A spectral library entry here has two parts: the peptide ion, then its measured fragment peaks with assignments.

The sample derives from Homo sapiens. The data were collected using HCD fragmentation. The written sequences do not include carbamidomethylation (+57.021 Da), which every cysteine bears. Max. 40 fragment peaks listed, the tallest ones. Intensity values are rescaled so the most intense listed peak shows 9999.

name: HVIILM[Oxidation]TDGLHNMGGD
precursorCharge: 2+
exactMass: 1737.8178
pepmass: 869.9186
mass: [237.135, 209.140, 110.072, 350.219, 332.209, 1502.701, 463.303, 136.076, 630.231, 680.857, 1438.701, 1389.616, 1276.531, 800.337, 623.834, 576.388, 837.921, 1163.445, 1109.606, 861.410, 746.377, 1212.533, 1016.412, 860.911, 129.103, 120.081, 1099.450, 164.118, 1325.622, 435.308, 1485.678, 774.890, 1254.723, 138.066, 915.362, 175.119, 939.498, 627.862, 147.113, 252.109]
i: [9999, 8236, 6567, 3884, 2805, 2737, 2287, 2119, 2031, 2025, 1517, 1301, 1273, 1269, 1136, 987, 969, 855, 842, 799, 763, 753, 708, 674, 640, 638, 626, 573, 560, 557, 555, 540, 533, 528, 482, 479, 477, 464, 455, 439]
ann: ["b2", "a2", "imm H", "b3", "b3-H2O", "y14", "b4", null, "y6", "b12²⁺", "y14-CH4SO", "y13", "y12", "y8", "b11²⁺", "b5", "precursor-CH4SO²⁺", "y11", "b10", "precursor-NH3²⁺", "b13²⁺", "y12-CH4SO", "y10", "precursor-H2O²⁺", null, null, "y11-CH4SO", null, "y13-CH4SO", "a4", "y14-NH3", "b14²⁺", null, null, "y9", null, "b8", null, null, "int(HN)"]
Match probability: 99%

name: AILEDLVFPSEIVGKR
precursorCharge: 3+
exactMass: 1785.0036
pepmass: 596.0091
mass: [885.513, 157.133, 120.081, 1032.583, 358.160, 185.128, 443.259, 129.102, 175.119, 229.118, 243.133, 136.076, 358.067, 215.139, 201.123, 357.067, 245.076, 788.463, 286.009, 285.008, 572.385, 219.149, 1132.658, 328.185, 356.069, 355.071, 360.234, 300.065, 1131.640, 287.007, 165.102, 471.244, 185.165, 459.303, 110.071, 427.222, 213.158, 517.294, 1082.098, 185.092]
i: [9999, 9721, 8402, 6078, 4560, 3701, 3027, 2920, 2593, 2164, 2032, 1976, 1950, 1664, 1615, 1529, 1498, 1498, 1420, 893, 875, 801, 792, 775, 768, 753, 742, 676, 654, 604, 603, 578, 577, 565, 555, 538, 505, 504, 486, 471]
ann: ["y8", "a2", "imm F", "y9", "int(LED)", "b2", "y8²⁺", null, "y1", "int(DL)", "int(LE)", null, null, "int(LE-CO)", "int(DL-CO)", null, "int(ED)", "y7", null, null, "y5", null, null, "int(DLV)", null, null, "y3", null, "y10", null, null, "int(ILED)", "int(LV-CO)", "y4", null, null, "int(LV)", null, null, "int(PS)"]
Match probability: 99%

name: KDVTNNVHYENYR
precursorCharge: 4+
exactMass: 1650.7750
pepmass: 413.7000
mass: [744.333, 343.198, 441.200, 110.072, 136.076, 338.184, 881.400, 586.321, 581.268, 129.103, 175.120, 727.305, 317.125, 244.130, 325.187, 469.500, 158.106, 226.118, 227.103, 596.264, 237.135, 452.226, 444.245, 426.237, 558.289, 587.750, 564.248, 498.506, 579.242, 213.622, 491.232, 432.688, 435.199, 629.761, 187.108, 498.010, 547.760, 490.735, 605.277, 498.261]
i: [9999, 7958, 7909, 6323, 4738, 4587, 4292, 4123, 4052, 3835, 3672, 3593, 3091, 3081, 2910, 2900, 2898, 2722, 2571, 2522, 2408, 2356, 2311, 2143, 2059, 1350, 1345, 1271, 1213, 1202, 1160, 1151, 1149, 1142, 1124, 1082, 1067, 1067, 1030, 986]
ann: ["y5", "b3", "y6²⁺", "imm H", "imm Y", "y2", "y6", null, "y4", null, "y1", "y5-NH3", null, "b2", "b3-H2O", null, null, "b2-H2O", "b2-NH3", "y9-NH3²⁺", "int(VH)", "y3", "b4", "b4-H2O", "b5", null, "y4-NH3", null, null, "b4-H2O²⁺", "y7²⁺ 13C", "y6-NH3²⁺", "y3-NH3", null, null, null, "y8²⁺", "y7²⁺", null, null]
Match probability: 90%